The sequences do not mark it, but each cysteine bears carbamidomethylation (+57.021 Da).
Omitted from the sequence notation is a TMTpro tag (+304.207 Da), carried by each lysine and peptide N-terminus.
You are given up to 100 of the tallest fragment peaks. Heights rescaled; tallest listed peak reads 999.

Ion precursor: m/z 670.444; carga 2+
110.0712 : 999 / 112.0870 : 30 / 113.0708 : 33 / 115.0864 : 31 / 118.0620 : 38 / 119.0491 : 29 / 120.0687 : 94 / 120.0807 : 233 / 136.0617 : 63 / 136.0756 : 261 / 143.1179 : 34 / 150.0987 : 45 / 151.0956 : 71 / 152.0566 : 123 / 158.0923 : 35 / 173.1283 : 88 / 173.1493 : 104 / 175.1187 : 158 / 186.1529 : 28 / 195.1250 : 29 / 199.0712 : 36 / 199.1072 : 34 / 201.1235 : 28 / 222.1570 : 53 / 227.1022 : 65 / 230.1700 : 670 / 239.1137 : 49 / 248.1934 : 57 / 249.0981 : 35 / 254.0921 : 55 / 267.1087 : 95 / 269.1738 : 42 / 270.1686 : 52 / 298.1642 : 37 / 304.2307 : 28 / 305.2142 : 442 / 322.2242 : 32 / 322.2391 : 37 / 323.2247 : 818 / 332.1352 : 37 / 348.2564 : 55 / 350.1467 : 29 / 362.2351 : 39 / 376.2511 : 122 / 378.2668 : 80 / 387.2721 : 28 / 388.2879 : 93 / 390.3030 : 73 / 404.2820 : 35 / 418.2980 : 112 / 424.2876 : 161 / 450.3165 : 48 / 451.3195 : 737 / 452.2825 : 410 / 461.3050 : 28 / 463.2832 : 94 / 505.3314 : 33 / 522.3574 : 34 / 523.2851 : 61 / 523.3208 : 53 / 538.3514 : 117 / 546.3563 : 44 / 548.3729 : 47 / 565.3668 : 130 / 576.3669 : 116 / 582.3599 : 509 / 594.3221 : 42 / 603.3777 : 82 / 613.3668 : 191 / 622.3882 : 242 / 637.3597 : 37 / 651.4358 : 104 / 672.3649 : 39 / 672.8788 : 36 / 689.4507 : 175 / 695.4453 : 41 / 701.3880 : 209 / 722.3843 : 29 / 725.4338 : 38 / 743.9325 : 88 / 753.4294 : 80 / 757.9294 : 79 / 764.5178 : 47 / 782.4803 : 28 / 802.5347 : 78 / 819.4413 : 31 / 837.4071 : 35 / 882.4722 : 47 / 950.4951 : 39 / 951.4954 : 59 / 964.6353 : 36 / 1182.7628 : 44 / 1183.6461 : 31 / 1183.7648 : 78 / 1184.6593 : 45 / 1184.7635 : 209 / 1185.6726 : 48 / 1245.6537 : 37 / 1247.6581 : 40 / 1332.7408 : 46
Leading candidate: ASILLSK - 85% or ASLLLSK - 10%
Chemical formula: C49[13C]14H112N10[15N]4O16 | Bonds covered: 6 of 6
Peak labels (top candidate): y1 (451.3195); y2 (538.3514); y3 (651.4358); y4 (764.5178); y6 (964.6353); b1 (376.2511); b2 (463.2832); b3 (576.3669); b4 (689.4507); b5 (802.5347); a1 (348.2564); a3 (548.3729); tag ion (305.2142)

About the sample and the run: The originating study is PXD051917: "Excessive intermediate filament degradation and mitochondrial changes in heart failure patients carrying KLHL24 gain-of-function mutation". Material from Homo sapiens was analysed. The sample was digested using trypsin. The spectra come from Orbitrap Exploris 480, and fragmentation was by HCD.